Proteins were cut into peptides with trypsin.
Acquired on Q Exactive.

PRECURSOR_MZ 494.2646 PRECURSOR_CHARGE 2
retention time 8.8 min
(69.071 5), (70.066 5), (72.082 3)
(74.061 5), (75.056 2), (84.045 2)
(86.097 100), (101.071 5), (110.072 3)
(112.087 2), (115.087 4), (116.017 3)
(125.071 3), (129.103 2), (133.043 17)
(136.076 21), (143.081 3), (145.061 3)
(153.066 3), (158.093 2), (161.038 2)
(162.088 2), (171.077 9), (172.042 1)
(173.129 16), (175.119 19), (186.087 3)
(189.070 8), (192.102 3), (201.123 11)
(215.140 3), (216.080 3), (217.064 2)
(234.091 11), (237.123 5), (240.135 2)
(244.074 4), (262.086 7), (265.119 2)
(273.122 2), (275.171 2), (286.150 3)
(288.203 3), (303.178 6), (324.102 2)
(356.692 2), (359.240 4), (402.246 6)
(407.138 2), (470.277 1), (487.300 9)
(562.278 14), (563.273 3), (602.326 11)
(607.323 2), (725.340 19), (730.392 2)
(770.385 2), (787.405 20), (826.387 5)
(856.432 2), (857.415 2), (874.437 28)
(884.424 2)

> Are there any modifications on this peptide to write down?
No modification to report.

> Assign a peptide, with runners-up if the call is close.
ISGQDQALR (prob. 0.99)

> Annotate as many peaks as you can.
y1 (175.119), y2 (288.203), y3 (359.240), y4 (487.300), y5 (602.326), y7 (787.405), y8 (874.437), b2 (201.123), y1-NH3 (158.093), y4-NH3 (470.277), y6-H2O 2+ (356.692), y7-NH3 (770.385), y8-H2O (856.432), y8-NH3 (857.415), b3-H2O (240.135), a2 (173.129), int(SG) (145.061), int(GQ) (186.087), imm Q-NH3 (84.045), imm L/I (86.097), imm Q (101.071), imm R-NH3 (112.087)
Probable second peptide in the scan: C[Carbamidomethyl]TYC[Carbamidomethyl]VQR [z=2] - b2 (262.086), y2 (303.178), y3 (402.246), y4 (562.278), y5 (725.340), y6 (826.387)